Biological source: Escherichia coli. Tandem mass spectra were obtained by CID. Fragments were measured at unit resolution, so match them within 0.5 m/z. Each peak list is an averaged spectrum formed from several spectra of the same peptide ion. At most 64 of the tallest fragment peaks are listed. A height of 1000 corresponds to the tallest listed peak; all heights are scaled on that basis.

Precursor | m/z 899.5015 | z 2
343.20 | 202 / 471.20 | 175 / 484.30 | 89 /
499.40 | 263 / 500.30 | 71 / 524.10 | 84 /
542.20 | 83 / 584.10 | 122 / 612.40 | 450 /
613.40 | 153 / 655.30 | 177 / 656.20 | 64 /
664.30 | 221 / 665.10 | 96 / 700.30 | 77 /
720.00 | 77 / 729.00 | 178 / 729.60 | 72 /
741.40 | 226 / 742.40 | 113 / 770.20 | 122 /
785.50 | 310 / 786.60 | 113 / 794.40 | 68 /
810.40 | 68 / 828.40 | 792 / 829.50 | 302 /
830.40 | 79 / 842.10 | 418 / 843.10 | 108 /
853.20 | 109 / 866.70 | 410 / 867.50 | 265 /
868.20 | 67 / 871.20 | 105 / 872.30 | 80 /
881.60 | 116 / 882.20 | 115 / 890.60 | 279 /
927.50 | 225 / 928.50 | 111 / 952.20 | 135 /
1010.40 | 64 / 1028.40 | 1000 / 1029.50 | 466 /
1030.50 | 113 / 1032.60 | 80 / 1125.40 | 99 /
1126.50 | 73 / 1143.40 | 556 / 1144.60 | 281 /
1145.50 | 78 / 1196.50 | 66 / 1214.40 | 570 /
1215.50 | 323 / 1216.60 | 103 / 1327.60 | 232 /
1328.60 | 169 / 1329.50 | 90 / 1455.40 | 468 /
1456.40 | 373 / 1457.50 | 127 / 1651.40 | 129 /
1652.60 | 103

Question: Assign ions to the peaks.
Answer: 343.20 (y3) | 471.20 (b4) | 499.40 (y4) | 500.30 (y4 isotope) | 584.10 (b5) | 612.40 (y5) | 613.40 (y5 isotope) | 655.30 (b6) | 656.20 (b6 isotope) | 664.30 (y12++) | 729.00 (y13++) | 741.40 (y6) | 770.20 (b7) | 785.50 (y14++) | 810.40 (y7-H2O) | 828.40 (y7) | 829.50 (y7 isotope) | 842.10 (y15++) | 871.20 (b8) | 890.60 (parent-H2O++) | 927.50 (y8) | 928.50 (y8 isotope) | 1010.40 (y9-H2O) | 1028.40 (y9) | 1029.50 (y9 isotope) | 1143.40 (y10) | 1144.60 (y10 isotope) | 1196.50 (y11-H2O) | 1214.40 (y11) | 1215.50 (y11 isotope) | 1327.60 (y12) | 1328.60 (y12 isotope) | 1455.40 (b13) | 1456.40 (b13 isotope)

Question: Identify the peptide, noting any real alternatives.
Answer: DILELADTVSELRPVK
Reliability: firm

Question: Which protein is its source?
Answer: Corrinoid adenosyltransferase (btuR, P0A9H5), residues 166 to 181.